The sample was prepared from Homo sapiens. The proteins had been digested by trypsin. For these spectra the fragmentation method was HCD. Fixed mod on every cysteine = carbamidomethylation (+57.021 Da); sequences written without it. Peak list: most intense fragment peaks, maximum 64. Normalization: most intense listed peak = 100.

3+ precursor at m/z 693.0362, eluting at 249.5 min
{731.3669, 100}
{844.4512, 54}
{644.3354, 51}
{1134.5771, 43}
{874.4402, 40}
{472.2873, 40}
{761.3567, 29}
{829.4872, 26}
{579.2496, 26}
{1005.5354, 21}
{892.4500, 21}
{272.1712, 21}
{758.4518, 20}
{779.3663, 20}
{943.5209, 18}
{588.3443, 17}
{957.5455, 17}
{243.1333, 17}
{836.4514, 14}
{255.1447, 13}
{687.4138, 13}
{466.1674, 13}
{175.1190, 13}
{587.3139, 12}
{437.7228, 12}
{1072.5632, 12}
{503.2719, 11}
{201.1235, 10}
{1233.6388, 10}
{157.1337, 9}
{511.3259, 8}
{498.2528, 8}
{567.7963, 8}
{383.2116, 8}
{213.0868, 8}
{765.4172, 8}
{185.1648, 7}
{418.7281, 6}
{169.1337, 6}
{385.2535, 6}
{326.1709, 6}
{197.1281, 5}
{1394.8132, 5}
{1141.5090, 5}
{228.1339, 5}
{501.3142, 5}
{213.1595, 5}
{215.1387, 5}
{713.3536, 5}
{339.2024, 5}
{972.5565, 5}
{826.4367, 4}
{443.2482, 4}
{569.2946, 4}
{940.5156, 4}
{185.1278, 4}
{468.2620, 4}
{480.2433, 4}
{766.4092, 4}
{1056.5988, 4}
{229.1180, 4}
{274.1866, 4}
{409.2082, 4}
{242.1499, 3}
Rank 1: (ac)-DGHNLISLLEVLSGDSLPR [0.99]
Modifications: acetylation on the N-terminus
Formula: C90H149N25O31
Theoretical neutral mass: 2076.0851 Da
Mass error: +0.8 ppm
Explained intensity: 73%
Bonds covered: 14 of 18
Observed mass: 2076.087 Da
Order not shown by the fragments: D1-N4, I6-S7
Fragment assignments: 731.3669: y7; 844.4512: y8; 644.3354: y6; 1134.5771: b10; 874.4402: b8-H2O; 472.2873: y4; 761.3567: b7-H2O; 579.2496: b5; 1005.5354: b9; 892.4500: b8; 272.1712: y2; 779.3663: b7; 943.5209: y9; 243.1333: internal-LE; 255.1447: y2-NH3; 466.1674: b4; 175.1190: y1; 587.3139: y5; 437.7228: b8-H2O²⁺; 1072.5632: y10; 503.2719: b9²⁺; 201.1235: internal-IS; 1233.6388: b11; 567.7963: b10²⁺; 185.1648: internal-VL-CO; 385.2535: y3; 228.1339: y4-NH3²⁺; 213.1595: internal-VL; 215.1387: internal-LE-CO; 713.3536: y7-H2O; 826.4367: y8-H2O; 443.2482: internal-SLLE; 229.1180: internal-EV